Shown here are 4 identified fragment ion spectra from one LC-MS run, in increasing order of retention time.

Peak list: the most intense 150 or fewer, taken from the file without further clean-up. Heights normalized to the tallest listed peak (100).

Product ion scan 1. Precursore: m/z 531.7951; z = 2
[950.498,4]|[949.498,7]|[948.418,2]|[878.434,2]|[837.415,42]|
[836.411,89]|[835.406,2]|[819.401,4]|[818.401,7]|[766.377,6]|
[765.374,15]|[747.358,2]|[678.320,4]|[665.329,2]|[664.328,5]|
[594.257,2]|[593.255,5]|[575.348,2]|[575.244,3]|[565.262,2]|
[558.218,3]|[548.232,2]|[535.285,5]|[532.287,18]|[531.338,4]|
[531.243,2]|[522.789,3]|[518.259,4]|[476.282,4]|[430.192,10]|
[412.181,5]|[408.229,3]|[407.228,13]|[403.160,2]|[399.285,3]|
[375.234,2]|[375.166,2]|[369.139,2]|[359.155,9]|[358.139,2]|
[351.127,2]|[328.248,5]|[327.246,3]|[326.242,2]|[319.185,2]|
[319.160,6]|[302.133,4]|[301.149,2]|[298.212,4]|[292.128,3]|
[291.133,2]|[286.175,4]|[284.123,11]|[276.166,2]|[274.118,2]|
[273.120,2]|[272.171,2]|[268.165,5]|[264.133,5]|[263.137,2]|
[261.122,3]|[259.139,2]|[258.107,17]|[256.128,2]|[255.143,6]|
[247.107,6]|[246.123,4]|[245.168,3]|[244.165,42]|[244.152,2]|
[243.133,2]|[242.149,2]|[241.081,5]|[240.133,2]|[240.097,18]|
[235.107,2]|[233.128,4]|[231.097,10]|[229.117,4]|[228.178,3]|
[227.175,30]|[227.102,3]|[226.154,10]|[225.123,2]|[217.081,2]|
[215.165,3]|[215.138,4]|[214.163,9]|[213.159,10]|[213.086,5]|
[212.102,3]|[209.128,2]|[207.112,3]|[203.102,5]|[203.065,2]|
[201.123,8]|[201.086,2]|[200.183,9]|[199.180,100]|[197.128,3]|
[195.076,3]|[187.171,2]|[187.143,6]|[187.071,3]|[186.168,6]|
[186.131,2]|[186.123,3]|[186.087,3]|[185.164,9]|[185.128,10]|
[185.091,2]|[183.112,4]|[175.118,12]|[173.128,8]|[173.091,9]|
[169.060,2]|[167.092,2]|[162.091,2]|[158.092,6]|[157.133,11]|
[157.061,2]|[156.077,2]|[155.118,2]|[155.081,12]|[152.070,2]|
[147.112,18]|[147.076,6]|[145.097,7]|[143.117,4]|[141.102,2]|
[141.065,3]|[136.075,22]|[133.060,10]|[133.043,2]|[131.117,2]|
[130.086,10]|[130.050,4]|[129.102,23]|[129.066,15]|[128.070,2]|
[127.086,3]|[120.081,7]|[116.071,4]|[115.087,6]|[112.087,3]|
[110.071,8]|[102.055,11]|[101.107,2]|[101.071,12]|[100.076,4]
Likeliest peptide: IIATEQYPK - secure
Modifications: none
Protein match: Isochorismatase domain-containing protein 1 (Bma-marb-1, A0A4E9FQW5)
Position in protein: 54-62
Annotated peaks:
ion	m/z
imm Q	101.071
imm K	101.107
imm E	102.055
y1-H2O	129.102
y1-NH3	130.086
imm Y	136.075
internal AT-CO	145.097
y1	147.112
internal AT-H2O	155.081
internal IA-CO	157.133
internal AT	173.091
internal IA	185.128
a2	199.180
a2 isotope	200.183
internal TE-CO	203.102
internal TE-H2O	213.086
y2-H2O	226.154
b2	227.175
b2 isotope	228.178
internal TE	231.097
internal YP-CO	233.128
internal EQ-H2O	240.097
y2	244.165
y2 isotope	245.168
internal EQ	258.107
internal YP	261.122
internal QY-CO	264.133
internal IAT-H2O	268.165
internal ATE-H2O	284.123
internal IAT	286.175
internal QY	292.128
b3	298.212
internal ATE	302.133
internal TEQ	359.155
y3	407.228
y3 isotope	408.229
internal ATEQ	430.192
y4-NH3	518.259
precursor-H2O++	522.789
y4	535.285
y5	664.328
y5 isotope	665.329
y6-H2O	747.358
y6	765.374
y6 isotope	766.377
y7-H2O	818.401
y7-H2O isotope	819.401
y7	836.411
y7 isotope	837.415
y8	949.498
y8 isotope	950.498

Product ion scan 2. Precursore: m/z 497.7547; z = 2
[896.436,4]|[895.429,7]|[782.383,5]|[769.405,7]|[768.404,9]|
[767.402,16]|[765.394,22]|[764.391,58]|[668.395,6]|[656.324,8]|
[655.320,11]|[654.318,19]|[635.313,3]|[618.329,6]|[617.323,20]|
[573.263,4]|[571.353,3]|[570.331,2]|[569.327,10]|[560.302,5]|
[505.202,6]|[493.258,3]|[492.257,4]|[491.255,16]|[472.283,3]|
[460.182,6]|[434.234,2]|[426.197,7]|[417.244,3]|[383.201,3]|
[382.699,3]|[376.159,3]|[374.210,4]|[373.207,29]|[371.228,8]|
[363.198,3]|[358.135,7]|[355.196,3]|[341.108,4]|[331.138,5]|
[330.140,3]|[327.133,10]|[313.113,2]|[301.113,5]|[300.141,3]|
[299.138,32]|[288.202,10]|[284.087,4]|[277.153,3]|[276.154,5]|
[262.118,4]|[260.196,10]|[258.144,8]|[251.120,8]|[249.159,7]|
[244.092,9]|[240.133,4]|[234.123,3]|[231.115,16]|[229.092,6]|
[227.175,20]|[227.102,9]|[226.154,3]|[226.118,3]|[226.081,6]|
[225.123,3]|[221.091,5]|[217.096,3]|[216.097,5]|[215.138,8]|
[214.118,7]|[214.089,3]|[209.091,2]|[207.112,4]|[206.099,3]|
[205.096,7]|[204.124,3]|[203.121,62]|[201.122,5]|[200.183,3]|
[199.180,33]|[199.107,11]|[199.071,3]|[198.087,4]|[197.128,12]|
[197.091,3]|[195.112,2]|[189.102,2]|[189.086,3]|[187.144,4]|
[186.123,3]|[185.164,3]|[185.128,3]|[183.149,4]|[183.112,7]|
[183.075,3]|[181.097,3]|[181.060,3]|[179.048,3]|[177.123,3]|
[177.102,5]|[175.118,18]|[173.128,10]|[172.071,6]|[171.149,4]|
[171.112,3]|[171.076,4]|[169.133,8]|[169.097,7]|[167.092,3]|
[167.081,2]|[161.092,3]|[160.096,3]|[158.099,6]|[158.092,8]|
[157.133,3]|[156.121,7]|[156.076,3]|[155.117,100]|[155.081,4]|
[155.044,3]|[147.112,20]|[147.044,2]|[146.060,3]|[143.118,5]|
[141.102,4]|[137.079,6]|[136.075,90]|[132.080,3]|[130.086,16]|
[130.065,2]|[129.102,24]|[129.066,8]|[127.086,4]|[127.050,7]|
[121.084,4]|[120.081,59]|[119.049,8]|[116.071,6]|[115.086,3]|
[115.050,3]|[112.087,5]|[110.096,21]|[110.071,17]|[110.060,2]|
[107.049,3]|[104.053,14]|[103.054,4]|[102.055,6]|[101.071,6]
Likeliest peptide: VMFGGNELK - secure
Modifications: none
Protein match: Bm2762, isoform a (bma-ssb-1, A0A0K0J7C2)
Position in protein: 346-354
Annotated peaks:
ion	m/z
imm E	102.055
imm M	104.053
imm F	120.081
imm F isotope	121.084
y1-H2O	129.102
y1-NH3	130.086
y1	147.112
a2	203.121
a2 isotope	204.124
internal GGN	229.092
b2	231.115
y2	260.196
internal FGG	262.118
internal GNE	301.113
internal GGNE	358.135
y3-H2O	371.228
internal FGGN	376.159
y7++	382.699
y7++ isotope	383.201
y5	560.302
y6	617.323
y6 isotope	618.329
y7	764.391
y7 isotope	765.394
y8	895.429
y8 isotope	896.436

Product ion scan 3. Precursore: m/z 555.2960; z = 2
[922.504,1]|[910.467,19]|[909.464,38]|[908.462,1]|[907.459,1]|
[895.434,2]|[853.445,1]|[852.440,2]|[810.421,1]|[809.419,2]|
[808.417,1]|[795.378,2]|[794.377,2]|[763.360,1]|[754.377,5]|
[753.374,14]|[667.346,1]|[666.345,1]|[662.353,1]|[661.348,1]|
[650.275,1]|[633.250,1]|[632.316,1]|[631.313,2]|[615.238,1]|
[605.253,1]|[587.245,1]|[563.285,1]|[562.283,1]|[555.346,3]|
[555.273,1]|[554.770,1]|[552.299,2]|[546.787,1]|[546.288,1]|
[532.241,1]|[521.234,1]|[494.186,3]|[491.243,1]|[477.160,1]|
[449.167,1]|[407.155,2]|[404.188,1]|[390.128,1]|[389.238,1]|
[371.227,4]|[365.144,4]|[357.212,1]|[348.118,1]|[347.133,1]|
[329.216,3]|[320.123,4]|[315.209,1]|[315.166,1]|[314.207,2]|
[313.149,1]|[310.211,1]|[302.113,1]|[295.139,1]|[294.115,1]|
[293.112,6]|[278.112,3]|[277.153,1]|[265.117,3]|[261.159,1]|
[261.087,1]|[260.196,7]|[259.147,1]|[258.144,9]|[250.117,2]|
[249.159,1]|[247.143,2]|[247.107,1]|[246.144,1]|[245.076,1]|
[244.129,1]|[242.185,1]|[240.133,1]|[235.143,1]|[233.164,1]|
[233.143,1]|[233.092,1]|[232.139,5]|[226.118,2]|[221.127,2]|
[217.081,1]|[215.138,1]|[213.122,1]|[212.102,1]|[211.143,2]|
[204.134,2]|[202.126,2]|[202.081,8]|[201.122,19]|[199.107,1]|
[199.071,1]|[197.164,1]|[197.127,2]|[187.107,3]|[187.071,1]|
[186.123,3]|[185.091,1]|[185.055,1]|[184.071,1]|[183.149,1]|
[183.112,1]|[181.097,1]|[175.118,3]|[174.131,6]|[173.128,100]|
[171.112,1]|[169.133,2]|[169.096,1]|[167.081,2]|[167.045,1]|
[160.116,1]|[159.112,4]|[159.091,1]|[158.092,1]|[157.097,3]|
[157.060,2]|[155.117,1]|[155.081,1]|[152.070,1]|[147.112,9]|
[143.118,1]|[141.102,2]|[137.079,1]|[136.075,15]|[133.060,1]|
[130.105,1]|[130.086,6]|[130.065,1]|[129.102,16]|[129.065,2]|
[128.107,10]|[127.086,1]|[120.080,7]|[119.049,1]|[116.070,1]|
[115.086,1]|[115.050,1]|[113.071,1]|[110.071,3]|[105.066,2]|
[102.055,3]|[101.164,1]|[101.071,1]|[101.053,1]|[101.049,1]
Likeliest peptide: SIGVSNYEIK - secure
Modifications: none
Protein match: Bm4305 (Bm4305, A0A0H5S564)
Position in protein: 155-164
Annotated peaks:
ion	m/z
imm E	102.055
y1-H2O	129.102
y1-NH3	130.086
y1-H2O isotope	130.105
imm Y	136.075
imm Y isotope	137.079
internal IG-CO	143.118
y1	147.112
internal GV	157.097
internal VS-CO	159.112
internal VS-CO isotope	160.116
internal VS-H2O	169.096
internal IG	171.112
a2	173.128
a2 isotope	174.131
b2-H2O	183.112
internal SN-H2O	184.071
internal VS	187.107
b2	201.122
internal SN	202.081
b2 isotope	202.126
internal GVS-H2O	226.118
b3-H2O	240.133
y2-H2O	242.185
internal GVS	244.129
internal NY-CO	250.117
b3	258.144
b3 isotope	259.147
y2	260.196
internal YE-CO	265.117
internal NY	278.112
internal YE	293.112
internal YE isotope	294.115
a4	329.216
internal SNY-H2O	347.133
b4	357.212
internal SNY	365.144
y3-H2O	371.227
y3	389.238
internal NYE	407.155
internal SNYE	494.186
precursor-H2O++	546.288
y4	552.299
y5	666.345
y5 isotope	667.346
y6	753.374
y6 isotope	754.377
y7	852.440
y7 isotope	853.445
y8	909.464
y8 isotope	910.467

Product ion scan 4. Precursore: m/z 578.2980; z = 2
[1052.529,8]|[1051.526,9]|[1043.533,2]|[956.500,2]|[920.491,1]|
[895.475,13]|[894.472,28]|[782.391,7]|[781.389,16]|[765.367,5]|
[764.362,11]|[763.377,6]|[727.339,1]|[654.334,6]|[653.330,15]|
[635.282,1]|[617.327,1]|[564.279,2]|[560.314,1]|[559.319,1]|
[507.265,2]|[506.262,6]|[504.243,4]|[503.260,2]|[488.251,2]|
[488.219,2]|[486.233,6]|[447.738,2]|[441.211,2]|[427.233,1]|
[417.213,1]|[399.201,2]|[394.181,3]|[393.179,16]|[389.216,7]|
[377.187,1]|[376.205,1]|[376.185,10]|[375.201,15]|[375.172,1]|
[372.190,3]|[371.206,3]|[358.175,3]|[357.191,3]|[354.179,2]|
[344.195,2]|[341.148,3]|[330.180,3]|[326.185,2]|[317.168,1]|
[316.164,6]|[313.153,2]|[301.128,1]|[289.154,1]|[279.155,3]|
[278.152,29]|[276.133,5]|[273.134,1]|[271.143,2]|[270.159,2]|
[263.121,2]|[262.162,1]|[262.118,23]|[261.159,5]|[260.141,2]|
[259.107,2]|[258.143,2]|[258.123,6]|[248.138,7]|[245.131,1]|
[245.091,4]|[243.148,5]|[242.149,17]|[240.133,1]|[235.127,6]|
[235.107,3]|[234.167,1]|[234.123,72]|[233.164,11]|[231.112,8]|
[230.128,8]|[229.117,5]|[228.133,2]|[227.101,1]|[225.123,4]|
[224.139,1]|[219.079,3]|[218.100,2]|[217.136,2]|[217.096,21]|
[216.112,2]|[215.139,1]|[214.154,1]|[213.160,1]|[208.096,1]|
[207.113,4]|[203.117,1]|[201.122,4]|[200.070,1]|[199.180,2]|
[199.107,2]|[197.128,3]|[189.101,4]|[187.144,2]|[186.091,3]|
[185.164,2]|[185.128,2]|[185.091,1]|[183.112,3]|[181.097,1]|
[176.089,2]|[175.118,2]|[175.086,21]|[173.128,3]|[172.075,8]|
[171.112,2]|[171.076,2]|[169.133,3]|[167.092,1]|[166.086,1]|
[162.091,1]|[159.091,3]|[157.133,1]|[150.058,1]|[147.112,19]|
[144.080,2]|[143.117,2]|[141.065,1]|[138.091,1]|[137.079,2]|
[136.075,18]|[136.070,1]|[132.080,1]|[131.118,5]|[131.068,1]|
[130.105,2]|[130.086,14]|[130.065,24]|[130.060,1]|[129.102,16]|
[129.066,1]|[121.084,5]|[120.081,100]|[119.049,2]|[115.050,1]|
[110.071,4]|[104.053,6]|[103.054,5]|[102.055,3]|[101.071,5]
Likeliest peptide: NFIQFIDMK - secure
Modifications: none
Protein match: Zinc finger, C2H2 type family protein (Bma-sphk-1, A0A4E9FSF3)
Position in protein: 512-520
Annotated peaks:
ion	m/z
imm Q	101.071
imm M	104.053
imm F	120.081
imm F isotope	121.084
y1-H2O	129.102
y1-NH3	130.086
y1	147.112
internal ID-CO	201.122
internal IQ-CO	214.154
internal ID	229.117
internal FI-CO	233.164
a2	234.123
internal FI-CO isotope	234.167
a2 isotope	235.127
internal IQ	242.149
b2-NH3	245.091
internal QF-CO	248.138
y2-H2O	260.141
internal FI	261.159
b2	262.118
internal FI isotope	262.162
b2 isotope	263.121
internal QF	276.133
y2	278.152
y2 isotope	279.155
b3-H2O	357.191
b3-NH3	358.175
y3-H2O	375.172
b3	375.201
internal FID	376.185
b3 isotope	376.205
internal FID isotope	377.187
internal FIQ	389.216
y3	393.179
y3 isotope	394.181
y7++	447.738
b4-NH3	486.233
y4-H2O	488.251
b4	503.260
internal QFID	504.243
y4	506.262
y4 isotope	507.265
y5	653.330
y5 isotope	654.334
y6-H2O	763.377
y6-NH3	764.362
y6-NH3 isotope	765.367
y6	781.389
y6 isotope	782.391
y7	894.472
y7 isotope	895.475

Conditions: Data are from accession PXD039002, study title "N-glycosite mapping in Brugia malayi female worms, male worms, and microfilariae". The origin of the sample is Brugia malayi. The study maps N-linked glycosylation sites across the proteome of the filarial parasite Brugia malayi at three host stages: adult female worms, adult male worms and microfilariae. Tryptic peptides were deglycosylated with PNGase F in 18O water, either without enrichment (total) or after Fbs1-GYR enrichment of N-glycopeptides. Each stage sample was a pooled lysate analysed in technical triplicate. Experimental condition: material: microfilariae; time: microfilariae; treatment: PNGase F deglycosylation in 18O water; extract: total tryptic peptides (no enrichment). Digestion: trypsin. Acquisition details: instrument Q Exactive, fragmentation HCD.